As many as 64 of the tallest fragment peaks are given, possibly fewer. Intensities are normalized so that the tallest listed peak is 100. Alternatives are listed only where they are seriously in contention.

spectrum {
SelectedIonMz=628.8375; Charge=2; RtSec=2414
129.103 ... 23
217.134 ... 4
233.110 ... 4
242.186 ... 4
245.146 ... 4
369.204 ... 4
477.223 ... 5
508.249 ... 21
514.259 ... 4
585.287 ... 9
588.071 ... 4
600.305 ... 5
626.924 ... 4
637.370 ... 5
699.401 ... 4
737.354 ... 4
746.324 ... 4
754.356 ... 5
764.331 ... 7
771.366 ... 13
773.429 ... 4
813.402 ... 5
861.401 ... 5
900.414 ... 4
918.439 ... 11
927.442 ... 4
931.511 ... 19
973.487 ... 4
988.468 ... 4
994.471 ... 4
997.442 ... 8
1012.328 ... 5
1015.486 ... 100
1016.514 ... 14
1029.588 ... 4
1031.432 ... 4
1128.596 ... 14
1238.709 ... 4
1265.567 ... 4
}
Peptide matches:
#1 KLPFWTSYSK	very strong
Mods: none
Calculated monoisotopic mass: 1255.6601 Da
Matched intensity: 52%
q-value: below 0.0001
Organism: Mus musculus
Order not fixed by the main ion series: K1-L2, S7-K10
Peak assignments: y8 at 1015.486; y1-H2O at 129.103; y8^2 at 508.249; y6 at 771.366; y7 at 918.439; y5 at 585.287; b6 at 773.429; b2 at 242.186

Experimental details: Material from Mus musculus was analysed. The peptides come from proteins digested with trypsin. For these measurements the instrument was TripleTOF 5600.